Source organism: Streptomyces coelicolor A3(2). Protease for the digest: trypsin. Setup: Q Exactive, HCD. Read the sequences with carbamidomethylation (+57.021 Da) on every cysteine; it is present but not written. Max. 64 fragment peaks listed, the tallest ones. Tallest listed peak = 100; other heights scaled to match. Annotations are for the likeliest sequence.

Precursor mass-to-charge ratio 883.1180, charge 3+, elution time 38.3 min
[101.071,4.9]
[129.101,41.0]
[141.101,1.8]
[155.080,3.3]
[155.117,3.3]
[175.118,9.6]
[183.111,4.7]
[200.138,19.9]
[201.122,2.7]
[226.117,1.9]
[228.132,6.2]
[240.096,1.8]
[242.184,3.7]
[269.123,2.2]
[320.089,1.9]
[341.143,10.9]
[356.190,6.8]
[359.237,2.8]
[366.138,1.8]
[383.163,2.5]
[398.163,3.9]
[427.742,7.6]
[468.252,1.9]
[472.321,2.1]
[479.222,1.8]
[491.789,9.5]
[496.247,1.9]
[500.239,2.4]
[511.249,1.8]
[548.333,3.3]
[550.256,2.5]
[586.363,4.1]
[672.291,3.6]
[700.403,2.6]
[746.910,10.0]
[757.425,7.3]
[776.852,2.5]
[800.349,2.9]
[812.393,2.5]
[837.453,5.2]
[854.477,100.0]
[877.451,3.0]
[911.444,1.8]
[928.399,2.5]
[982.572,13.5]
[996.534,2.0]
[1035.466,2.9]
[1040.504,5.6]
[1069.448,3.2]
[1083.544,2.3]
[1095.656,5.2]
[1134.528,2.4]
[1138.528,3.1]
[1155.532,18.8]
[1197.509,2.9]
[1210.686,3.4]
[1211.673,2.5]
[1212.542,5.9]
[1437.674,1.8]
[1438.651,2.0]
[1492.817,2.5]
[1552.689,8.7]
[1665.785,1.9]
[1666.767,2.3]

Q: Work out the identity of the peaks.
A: 175.118: y(1) +R, 359.237: y(3) +AL, 472.321: y(4) +L, 586.363: y(5) +N, 700.403: y(6) +N, 757.425: y(7) +G, 854.477: y(8) +P, 427.742: y(8)(2+), 982.572: y(9) +K, 491.789: y(9)(2+), 1095.656: y(10) +I, 548.333: y(10)(2+), 1210.686: y(11) +D, 1492.817: y(15), 746.910: y(15)(2+), 996.534: y(19)(2+), 228.132: b(2) +NL, 356.190: b(3) +Q, 812.393: b(7), 1040.504: b(9) +VE, 1155.532: b(10) +N[Deamidated], 1212.542: b(11) +G, 1552.689: b(15), 776.852: b(15)(2+), 837.453: y(8)-17, 200.138: a(2), 155.080: internal-GP, 226.117: internal-PGA, 242.184: internal-IK, 269.123: internal-PGN, 341.143: internal-PGAD, 383.163: internal-PGNN, 496.247: internal-PGNNL, 500.239: internal-DRVE, 101.071: imm Q

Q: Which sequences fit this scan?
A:
1) NLQQGDRVEN[Deamidated]GPGADIKPGNNLALR (confidence 99%)

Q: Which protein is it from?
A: Large ribosomal subunit protein uL2 (rplB, Q9L0D7), residues 110 to 134.